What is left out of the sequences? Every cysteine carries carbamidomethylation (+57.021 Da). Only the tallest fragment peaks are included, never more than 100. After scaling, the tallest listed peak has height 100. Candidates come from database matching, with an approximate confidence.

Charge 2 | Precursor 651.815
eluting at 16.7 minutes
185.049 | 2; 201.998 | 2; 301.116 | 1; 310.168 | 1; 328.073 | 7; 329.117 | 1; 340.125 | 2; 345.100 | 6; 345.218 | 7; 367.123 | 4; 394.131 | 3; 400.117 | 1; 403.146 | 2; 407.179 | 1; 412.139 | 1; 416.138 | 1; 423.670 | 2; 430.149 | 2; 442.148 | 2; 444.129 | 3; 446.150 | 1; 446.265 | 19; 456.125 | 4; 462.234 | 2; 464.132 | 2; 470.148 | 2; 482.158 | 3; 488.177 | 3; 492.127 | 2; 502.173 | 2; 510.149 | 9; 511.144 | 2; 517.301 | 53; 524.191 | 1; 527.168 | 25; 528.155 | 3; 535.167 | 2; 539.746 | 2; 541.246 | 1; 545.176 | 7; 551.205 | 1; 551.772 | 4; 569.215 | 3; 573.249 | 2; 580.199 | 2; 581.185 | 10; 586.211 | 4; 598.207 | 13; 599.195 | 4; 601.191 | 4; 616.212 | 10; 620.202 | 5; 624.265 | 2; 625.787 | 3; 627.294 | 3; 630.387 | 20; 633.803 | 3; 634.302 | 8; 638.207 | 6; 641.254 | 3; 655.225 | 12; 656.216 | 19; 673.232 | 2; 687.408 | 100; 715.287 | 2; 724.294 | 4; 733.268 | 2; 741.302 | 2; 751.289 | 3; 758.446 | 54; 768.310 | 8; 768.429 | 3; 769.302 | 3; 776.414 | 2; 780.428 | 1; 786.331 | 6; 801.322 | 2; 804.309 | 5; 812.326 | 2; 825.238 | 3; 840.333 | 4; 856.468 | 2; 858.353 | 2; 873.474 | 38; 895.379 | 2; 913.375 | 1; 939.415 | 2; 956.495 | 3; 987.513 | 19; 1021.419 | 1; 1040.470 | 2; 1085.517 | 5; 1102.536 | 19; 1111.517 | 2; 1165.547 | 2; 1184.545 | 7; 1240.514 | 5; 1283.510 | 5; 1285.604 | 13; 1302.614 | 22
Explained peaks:
  345.100 int(DND)
  345.218 y3
  412.139 b4-H2O
  416.138 int(ADND)
  430.149 b4
  446.265 y4
  517.301 y5
  527.168 b5-H2O
  528.155 b5-NH3
  545.176 b5
  551.772 y11++
  598.207 b6-H2O
  599.195 b6-NH3
  616.212 b6
  630.387 y6
  655.225 b7-H2O
  656.216 b7-NH3
  673.232 b7
  687.408 y7
  758.446 y8
  768.310 b8-H2O
  769.302 b8-NH3
  786.331 b8
  840.333 b9-NH3
  873.474 y9
  987.513 y10
  1085.517 y11-NH3
  1102.536 y11
  1302.614 precursor
Peptide call: EADNDAGLATVAR
Reliability: secure
Also possible: nothing close
Modifications: none | Elemental formula: C52H87N17O22 | Theoretical neutral mass: 1301.6212 Da | Explained intensity: 70% | Cleavages seen: 9 of 12 | Species: Periconia digitata

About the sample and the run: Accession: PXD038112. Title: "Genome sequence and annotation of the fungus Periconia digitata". The sample comes from Periconia digitata. Sample conditions: strain: Y3 (CNCM I-4278); material: mycelium. Proteolytic enzyme: trypsin. The instrument was timsTOF Pro.